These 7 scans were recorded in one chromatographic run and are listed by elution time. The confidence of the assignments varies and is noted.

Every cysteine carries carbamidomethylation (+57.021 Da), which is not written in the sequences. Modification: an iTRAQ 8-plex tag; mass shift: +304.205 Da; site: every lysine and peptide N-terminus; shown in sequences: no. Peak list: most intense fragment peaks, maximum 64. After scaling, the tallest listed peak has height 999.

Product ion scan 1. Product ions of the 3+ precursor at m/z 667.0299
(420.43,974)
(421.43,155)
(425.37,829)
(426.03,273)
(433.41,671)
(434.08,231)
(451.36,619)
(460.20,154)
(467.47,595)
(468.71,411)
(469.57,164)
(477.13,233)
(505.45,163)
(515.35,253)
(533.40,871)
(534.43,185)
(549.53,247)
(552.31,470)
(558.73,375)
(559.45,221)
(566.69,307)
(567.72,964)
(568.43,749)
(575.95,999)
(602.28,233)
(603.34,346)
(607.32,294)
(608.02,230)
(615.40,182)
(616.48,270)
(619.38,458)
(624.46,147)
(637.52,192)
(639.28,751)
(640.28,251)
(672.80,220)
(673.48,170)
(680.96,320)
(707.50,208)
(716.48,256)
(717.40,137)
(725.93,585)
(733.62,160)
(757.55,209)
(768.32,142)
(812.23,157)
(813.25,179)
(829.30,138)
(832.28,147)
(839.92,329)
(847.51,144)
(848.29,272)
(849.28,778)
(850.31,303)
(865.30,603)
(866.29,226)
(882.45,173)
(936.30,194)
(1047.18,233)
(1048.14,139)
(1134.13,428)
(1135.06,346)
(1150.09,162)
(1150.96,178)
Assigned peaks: none made
Candidate peptides: unknown

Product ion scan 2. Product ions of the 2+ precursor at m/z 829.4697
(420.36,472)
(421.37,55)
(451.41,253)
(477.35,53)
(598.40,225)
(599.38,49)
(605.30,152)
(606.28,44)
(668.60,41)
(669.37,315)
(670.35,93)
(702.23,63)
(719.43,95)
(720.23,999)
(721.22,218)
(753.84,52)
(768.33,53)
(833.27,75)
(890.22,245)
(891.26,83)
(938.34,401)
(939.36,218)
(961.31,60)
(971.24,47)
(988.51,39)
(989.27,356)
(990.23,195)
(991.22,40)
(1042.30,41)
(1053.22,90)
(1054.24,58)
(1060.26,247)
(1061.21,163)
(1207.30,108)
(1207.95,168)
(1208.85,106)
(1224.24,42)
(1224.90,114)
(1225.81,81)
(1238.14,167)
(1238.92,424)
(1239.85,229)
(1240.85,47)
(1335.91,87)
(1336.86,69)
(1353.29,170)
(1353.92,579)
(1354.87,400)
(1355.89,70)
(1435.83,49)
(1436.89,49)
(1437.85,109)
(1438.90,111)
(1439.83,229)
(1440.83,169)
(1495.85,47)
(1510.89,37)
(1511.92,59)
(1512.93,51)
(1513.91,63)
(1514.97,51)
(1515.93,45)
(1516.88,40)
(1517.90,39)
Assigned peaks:
420.36 b(1)
421.37 b(1) M+1
451.41 y(1)
477.35 b(2)
598.40 y(2)
599.38 y(2) M+1
605.30 b(3)
606.28 b(3) M+1
669.37 y(3)
670.35 y(3) M+1
702.23 b(4)-H2O
720.23 b(4)
721.22 b(4) M+1
768.33 y(4)
833.27 b(5)
890.22 b(6)
891.26 b(6) M+1
938.34 y(6)
939.36 y(6) M+1
989.27 b(7)
990.23 b(7) M+1
1238.92 y(9)
1239.85 y(9) M+1
Candidate peptides:
* N(+0.98)GQDLGVAFK (confidence 0.99)
Protein match: Heterogeneous nuclear ribonucleoprotein U (Hnrnpu, Q6IMY8)
Location: 398-407

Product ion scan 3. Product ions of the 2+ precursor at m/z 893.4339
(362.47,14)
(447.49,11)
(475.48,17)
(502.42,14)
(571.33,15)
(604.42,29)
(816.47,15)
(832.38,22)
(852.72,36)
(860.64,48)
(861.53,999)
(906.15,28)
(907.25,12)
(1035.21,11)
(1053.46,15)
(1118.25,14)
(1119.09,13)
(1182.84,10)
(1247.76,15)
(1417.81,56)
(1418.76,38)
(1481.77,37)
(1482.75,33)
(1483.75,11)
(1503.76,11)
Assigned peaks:
502.42 y(4)
604.42 b(3)
832.38 y(6)-NH3
852.72 a(5)
Candidate peptides:
* GLEM(+15.99)EGW(+31.99)EVVER (confidence 0.40)
* another sequence or form (confidence 0.60)

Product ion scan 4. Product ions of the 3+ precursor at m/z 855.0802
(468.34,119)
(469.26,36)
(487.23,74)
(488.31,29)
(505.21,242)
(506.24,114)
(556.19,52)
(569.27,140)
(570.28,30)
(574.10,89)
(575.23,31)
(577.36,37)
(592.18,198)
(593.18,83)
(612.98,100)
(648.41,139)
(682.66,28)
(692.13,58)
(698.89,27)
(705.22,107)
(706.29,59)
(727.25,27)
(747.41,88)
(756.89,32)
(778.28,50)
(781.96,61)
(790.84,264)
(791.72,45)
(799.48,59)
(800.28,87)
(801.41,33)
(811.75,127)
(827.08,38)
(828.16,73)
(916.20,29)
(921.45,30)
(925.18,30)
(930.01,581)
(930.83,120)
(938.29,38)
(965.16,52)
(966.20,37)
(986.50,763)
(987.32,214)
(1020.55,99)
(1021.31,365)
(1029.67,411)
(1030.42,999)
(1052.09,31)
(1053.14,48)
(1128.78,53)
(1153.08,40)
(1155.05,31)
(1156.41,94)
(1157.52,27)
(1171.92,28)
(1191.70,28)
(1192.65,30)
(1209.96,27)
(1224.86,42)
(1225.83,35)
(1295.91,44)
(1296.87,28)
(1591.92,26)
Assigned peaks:
468.34 b(1)
469.26 b(1) M+1
487.23 y(4)-H2O
488.31 y(4)-H2O M+1
505.21 y(4)
569.27 b(2)
570.28 b(2) M+1
574.10 y(5)-H2O
592.18 y(5)
593.18 y(5) M+1
612.98 b(10)(2+)
648.41 b(11)(2+) or b(3)-H2O
705.22 y(6)
706.29 y(6) M+1
747.41 b(13)-H2O(2+)
790.84 b(14)-H2O(2+)
800.28 b(14)(2+)
930.01 b(16)(2+)
938.29 b(6)
986.50 b(17)(2+)
1021.31 b(18)-H2O(2+)
1030.42 b(18)(2+)
1156.41 b(20)(2+)
1191.70 b(21)(2+)
Candidate peptides:
* YTPSGQSGAAASESLFISN(+0.98)HAY (confidence 0.90)

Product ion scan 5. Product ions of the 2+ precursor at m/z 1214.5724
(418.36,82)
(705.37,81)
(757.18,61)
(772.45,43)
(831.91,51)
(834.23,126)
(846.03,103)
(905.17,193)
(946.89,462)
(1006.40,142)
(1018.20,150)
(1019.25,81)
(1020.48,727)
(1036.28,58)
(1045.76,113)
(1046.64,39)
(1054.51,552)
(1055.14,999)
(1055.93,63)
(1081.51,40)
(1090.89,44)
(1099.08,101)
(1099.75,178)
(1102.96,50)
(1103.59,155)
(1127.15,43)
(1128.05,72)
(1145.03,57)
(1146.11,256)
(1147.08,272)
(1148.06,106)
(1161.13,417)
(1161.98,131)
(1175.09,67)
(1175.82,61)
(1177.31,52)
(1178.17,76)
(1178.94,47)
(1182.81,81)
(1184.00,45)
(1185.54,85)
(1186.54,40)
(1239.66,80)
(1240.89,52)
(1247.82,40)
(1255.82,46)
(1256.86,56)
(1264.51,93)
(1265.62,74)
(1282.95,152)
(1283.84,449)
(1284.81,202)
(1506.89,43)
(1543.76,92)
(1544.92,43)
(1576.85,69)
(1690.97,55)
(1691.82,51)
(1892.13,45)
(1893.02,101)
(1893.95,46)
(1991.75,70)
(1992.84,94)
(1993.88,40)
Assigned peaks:
418.36 b(1)
705.37 b(4)
772.45 b(11)(2+)
834.23 b(5)
846.03 b(12)(2+)
946.89 b(14)(2+)
1006.40 y(17)(2+)
1020.48 b(15)(2+)
1255.82 a(9)
1264.51 y(10)-H2O
1283.84 b(9)
1284.81 b(9) M+1
1543.76 b(11)
1544.92 b(11) M+1
1576.85 y(13)-H2O
1690.97 b(12)
1691.82 b(12) M+1
1893.02 b(14)
1893.95 b(14) M+1
1992.84 y(17)-H2O
Candidate peptides:
* ISAEEALQHPYFSDFCP(+15.99)P (confidence 0.35)
* ISAEEALQHPYFSDFCPP(+15.99) (confidence 0.35)
* another sequence or form (confidence 0.30)
These differ only in where the modification sits.

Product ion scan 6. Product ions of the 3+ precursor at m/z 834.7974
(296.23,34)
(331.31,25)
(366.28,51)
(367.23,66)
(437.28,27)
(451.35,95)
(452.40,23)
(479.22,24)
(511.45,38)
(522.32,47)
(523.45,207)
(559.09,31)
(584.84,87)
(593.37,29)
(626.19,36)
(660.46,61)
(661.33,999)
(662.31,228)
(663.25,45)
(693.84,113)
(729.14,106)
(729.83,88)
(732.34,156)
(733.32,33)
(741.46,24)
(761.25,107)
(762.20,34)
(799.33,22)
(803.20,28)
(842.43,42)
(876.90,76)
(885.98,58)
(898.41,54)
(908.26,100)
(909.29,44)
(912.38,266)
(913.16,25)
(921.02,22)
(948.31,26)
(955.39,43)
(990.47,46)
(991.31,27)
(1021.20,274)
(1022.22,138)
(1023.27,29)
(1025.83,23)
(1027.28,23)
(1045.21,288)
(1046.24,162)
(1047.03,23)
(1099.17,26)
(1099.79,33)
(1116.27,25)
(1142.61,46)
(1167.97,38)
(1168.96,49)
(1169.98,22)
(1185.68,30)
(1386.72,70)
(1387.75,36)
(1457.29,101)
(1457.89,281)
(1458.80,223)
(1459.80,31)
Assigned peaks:
451.35 y(1)
452.40 y(1) M+1
523.45 y(7)(2+)
584.84 b(7)(2+)
661.33 y(3)
693.84 b(8)(2+)
729.14 b(9)(2+)
732.34 y(4)
733.32 y(4) M+1
741.46 y(10)(2+)
761.25 b(4)
762.20 b(4) M+1
842.43 b(11)(2+)
885.98 b(12)(2+)
908.26 b(5)
909.29 b(5) M+1
921.02 y(13)(2+)
948.31 y(6)
1021.20 b(6)
1022.22 b(6) M+1
1045.21 y(7)
1046.24 y(7) M+1
1386.72 b(8)
1387.75 b(8) M+1
Candidate peptides:
* EDLVFIFW(+31.99)APESAPLK (confidence 0.90)

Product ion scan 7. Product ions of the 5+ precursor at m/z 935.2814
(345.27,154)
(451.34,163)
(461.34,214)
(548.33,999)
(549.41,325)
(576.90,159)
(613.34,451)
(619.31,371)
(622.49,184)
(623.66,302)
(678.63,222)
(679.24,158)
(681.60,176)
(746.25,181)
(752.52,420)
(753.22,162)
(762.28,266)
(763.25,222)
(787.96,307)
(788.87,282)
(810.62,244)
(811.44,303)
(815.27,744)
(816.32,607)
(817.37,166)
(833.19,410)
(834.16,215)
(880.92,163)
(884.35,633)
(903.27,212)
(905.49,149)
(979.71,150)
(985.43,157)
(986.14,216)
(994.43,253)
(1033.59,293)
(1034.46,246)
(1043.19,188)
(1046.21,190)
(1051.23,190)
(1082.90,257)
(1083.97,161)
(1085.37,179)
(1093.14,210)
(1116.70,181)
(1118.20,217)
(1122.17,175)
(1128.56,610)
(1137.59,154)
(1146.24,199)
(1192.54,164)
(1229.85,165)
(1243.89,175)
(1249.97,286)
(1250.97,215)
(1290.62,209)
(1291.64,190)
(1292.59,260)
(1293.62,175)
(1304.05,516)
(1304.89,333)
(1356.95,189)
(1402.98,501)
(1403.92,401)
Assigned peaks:
345.27 y(3)
576.90 b(6)(2+)
762.28 y(6)
811.44 b(10)(2+)
815.27 y(7)-H2O
833.19 y(7)
834.16 y(7) M+1
884.35 b(11)(2+)
1033.59 b(5)-H2O
1034.46 b(5)-H2O M+1
1046.21 y(10)
1118.20 b(16)(2+)
1146.24 y(21)(2+)
1290.62 y(12)
1291.64 y(12) M+1
1304.05 y(24)(2+)
1402.98 y(26)(2+)
Candidate peptides:
* GAKADTPIEEFTPTPAFPALQYLESVDEGGVAW(+31.99)QAGLR (confidence 0.35)
* another sequence or form (confidence 0.65)

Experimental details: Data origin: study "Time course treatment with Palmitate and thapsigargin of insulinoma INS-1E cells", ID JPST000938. Sample from Rattus rattus. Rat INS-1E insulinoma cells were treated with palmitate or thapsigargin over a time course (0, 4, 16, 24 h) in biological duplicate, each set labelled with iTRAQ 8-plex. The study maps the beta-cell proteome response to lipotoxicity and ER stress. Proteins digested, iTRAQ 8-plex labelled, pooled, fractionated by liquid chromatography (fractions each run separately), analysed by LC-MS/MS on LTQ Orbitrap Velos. Protease used: trypsin. Fragment spectra were generated by CID and measured on LTQ Orbitrap Velos. MS2 resolution: low (0.5 m/z tolerance).